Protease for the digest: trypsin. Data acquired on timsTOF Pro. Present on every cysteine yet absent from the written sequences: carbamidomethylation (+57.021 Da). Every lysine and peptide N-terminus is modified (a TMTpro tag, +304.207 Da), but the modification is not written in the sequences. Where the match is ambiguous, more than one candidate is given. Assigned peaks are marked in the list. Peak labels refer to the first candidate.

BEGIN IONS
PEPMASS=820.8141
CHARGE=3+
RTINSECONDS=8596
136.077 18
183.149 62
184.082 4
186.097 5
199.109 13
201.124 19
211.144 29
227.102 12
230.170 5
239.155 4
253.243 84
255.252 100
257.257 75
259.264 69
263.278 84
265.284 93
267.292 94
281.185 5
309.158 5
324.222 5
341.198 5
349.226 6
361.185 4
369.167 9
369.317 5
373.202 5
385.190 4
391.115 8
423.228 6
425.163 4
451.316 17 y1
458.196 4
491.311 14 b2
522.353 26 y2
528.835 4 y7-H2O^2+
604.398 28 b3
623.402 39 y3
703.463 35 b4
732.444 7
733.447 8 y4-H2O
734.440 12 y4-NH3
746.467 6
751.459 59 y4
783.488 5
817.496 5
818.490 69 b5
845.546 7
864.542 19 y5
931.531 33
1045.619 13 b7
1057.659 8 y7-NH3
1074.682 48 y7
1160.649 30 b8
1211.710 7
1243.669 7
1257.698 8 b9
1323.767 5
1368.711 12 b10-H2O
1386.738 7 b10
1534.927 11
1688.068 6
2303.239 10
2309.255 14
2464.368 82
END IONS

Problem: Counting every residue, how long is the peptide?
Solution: 17 amino acid residues.

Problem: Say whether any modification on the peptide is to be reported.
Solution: No modification to report.

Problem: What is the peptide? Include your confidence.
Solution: SVLVDINDPEPLIQTAK
Probability correct: 0.99

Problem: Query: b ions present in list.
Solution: b2, b3, b4, b5, b7, b8, b9 and b10.

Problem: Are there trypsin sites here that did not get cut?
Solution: No site was missed.

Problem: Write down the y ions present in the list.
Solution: y1, y2, y3, y4, y5 and y7.